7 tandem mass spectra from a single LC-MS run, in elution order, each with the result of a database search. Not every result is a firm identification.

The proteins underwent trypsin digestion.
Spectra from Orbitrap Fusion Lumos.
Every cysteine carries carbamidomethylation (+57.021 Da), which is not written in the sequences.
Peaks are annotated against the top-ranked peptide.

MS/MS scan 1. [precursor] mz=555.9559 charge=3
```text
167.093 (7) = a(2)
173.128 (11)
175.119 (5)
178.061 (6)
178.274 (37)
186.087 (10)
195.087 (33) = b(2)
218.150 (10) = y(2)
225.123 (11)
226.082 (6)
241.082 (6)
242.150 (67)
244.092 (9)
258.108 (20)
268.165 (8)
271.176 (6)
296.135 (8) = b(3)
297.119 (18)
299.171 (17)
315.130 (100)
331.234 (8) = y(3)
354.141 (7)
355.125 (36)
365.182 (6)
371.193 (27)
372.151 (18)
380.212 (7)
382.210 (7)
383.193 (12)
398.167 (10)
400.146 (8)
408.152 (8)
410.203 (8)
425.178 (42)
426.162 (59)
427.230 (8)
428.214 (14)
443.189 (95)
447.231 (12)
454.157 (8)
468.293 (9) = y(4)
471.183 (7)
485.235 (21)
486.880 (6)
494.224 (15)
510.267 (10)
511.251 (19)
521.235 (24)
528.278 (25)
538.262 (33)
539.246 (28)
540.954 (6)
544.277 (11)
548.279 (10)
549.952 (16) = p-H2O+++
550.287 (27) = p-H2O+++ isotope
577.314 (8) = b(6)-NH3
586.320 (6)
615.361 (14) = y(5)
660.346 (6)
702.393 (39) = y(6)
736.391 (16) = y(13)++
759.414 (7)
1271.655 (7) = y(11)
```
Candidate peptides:
1) GHTVKAVCE(-18.01)SFHLAK [probable]

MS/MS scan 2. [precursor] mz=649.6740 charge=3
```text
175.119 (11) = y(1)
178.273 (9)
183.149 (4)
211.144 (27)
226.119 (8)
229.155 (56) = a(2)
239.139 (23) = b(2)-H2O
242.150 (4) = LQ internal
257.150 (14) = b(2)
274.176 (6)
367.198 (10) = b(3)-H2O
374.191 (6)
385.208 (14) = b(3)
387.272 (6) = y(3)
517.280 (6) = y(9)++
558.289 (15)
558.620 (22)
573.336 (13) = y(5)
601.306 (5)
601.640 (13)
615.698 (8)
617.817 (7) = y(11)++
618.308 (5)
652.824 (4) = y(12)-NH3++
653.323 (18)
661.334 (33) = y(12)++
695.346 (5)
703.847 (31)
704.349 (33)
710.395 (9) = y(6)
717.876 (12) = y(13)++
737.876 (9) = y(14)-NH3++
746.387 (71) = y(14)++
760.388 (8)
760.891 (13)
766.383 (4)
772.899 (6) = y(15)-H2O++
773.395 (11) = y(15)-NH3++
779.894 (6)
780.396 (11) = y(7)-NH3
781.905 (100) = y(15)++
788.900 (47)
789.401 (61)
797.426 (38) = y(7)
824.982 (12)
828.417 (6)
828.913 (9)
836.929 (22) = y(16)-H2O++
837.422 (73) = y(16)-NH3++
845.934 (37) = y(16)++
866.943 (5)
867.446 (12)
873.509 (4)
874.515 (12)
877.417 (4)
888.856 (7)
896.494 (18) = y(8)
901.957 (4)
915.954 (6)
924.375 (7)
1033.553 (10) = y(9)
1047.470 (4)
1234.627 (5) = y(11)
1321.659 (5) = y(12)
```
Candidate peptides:
1) (+42.01)-TLQAGLSSNHVSHGEVLR [favoured]

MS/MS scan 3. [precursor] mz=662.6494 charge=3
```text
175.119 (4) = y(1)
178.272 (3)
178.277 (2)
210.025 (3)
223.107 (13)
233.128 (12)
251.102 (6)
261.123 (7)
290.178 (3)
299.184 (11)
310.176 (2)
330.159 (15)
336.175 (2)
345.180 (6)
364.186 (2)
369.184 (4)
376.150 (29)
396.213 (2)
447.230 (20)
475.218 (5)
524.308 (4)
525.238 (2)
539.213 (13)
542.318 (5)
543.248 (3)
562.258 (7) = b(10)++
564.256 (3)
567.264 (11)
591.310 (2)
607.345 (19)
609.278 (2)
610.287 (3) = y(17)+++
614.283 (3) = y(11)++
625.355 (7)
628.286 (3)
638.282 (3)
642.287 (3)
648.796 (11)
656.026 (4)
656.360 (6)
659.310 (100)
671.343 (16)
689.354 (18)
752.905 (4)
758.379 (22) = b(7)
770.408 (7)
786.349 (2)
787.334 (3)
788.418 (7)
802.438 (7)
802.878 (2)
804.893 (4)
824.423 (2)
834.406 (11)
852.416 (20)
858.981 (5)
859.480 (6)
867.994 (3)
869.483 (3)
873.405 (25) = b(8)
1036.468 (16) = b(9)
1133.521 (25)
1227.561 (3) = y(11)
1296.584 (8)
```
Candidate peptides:
1) RQASDSIDYSVGLTDMAR with an M+1 precursor [uncertain]

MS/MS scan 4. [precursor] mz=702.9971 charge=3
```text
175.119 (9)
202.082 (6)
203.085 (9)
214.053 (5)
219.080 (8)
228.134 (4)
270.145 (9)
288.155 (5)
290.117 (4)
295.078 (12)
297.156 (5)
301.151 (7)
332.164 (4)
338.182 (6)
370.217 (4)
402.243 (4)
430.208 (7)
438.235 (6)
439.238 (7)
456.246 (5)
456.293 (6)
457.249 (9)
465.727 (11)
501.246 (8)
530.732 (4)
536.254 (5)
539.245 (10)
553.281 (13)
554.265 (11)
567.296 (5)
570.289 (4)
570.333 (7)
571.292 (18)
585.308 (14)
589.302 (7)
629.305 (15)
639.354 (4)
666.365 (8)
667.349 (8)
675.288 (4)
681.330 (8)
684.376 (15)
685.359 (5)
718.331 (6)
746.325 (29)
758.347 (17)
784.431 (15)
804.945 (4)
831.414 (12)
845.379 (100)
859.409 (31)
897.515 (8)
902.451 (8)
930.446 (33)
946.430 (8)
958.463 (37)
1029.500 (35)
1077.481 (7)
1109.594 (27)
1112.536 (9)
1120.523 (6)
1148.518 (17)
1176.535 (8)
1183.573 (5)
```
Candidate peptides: unknown

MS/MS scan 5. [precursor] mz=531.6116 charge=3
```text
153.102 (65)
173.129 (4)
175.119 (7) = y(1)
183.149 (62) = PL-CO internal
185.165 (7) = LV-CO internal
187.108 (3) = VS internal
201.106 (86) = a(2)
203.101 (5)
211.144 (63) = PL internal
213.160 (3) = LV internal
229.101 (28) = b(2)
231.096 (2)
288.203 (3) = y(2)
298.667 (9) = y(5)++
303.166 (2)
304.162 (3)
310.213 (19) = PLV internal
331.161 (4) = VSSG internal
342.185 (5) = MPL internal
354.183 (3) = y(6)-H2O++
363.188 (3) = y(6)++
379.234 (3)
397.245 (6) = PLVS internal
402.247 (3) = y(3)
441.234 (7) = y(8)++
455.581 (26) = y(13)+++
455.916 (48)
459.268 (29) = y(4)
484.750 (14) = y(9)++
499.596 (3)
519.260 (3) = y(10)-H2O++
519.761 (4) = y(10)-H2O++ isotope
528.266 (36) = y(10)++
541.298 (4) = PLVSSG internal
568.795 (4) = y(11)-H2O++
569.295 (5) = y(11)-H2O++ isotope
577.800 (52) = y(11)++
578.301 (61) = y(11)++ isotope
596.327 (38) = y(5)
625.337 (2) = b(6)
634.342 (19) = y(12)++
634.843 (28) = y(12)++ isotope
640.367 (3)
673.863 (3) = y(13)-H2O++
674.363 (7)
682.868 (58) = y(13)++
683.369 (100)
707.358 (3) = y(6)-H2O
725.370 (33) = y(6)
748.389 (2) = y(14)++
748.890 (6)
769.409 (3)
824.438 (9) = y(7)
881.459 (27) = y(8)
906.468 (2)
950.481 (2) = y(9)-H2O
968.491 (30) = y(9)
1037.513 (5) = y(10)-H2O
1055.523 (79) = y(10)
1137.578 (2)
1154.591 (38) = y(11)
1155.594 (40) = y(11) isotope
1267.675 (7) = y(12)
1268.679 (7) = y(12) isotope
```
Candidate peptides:
1) PMPLVSSGVEHGNLR [secure]

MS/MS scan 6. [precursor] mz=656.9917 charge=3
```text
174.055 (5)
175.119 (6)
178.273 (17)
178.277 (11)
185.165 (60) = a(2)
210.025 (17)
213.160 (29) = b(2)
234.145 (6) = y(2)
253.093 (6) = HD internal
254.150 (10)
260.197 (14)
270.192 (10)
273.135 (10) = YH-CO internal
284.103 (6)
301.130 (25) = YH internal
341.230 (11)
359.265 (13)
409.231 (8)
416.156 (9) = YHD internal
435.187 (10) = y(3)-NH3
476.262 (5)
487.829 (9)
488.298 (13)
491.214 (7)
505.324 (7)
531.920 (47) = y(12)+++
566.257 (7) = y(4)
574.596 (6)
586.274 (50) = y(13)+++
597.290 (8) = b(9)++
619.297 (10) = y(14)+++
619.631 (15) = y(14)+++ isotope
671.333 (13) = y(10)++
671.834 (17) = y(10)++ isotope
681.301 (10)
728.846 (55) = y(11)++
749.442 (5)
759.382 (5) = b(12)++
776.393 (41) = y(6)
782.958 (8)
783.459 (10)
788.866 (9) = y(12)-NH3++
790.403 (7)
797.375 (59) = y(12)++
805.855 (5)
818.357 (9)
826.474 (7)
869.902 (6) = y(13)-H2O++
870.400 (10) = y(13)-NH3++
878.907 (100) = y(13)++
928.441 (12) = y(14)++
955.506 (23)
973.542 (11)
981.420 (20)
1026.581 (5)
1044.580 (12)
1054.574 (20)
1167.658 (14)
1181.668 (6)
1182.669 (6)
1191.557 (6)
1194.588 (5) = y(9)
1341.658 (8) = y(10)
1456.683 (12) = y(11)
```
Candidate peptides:
1) LVYHDFFRDPLNW(+31.99)SK [probable]

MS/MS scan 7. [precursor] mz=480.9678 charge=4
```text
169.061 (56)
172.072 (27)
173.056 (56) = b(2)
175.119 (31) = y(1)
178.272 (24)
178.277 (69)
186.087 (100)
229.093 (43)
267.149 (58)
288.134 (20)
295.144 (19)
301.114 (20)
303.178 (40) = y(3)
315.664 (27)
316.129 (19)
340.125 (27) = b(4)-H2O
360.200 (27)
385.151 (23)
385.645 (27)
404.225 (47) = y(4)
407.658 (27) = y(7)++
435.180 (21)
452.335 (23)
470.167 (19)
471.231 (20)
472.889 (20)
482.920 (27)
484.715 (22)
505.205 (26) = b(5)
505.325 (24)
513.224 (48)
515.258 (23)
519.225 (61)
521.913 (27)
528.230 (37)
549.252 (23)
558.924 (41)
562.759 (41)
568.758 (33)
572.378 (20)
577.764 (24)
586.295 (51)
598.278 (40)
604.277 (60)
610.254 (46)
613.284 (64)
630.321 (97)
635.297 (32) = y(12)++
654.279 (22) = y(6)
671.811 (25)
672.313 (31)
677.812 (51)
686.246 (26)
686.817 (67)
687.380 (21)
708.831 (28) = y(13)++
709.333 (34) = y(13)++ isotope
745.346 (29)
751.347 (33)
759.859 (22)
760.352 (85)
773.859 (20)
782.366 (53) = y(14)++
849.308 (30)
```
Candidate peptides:
1) GDGQFFAVSVVCPETGAR plus an aluminium ion in place of three protons (+23.958 Da), site not determined [probable]